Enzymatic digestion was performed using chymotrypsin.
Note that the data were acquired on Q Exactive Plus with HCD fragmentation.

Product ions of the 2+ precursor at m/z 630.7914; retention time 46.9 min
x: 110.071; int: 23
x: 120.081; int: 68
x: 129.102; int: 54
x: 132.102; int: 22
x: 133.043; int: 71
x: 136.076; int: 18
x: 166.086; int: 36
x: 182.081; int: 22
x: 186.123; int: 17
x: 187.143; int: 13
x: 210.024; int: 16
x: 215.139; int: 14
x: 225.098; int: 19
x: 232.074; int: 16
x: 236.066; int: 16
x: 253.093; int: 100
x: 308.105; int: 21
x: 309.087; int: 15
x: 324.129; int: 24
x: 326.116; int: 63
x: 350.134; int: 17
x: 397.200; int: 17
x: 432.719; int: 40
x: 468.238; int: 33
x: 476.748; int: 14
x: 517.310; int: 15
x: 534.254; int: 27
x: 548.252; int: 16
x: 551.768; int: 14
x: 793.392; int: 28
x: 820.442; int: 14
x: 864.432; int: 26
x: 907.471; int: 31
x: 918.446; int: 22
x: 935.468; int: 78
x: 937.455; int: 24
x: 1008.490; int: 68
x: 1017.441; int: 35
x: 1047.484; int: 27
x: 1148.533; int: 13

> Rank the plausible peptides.
DHAARIEAAC[+57.0215]F (high)

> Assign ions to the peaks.
y1 166.086 | y2 326.116 | y8 937.455 | y9 1008.490 | b2 253.093 | b3 324.129 | b7 793.392 | b7(2+) 397.200 | b8 864.432 | b8(2+) 432.719 | b9 935.468 | b9(2+) 468.238 | b10(2+) 548.252 | y2-H2O 308.105 | b9-NH3 918.446 | a2 225.098 | a9 907.471 | int. AC[+57.0215] 232.074 | immonium H 110.071 | immonium F 120.081 | immonium C(cam) 133.043

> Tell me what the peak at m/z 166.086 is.
The identity of the m/z 166.086 peak is y1: the last residue (F), charge 1+.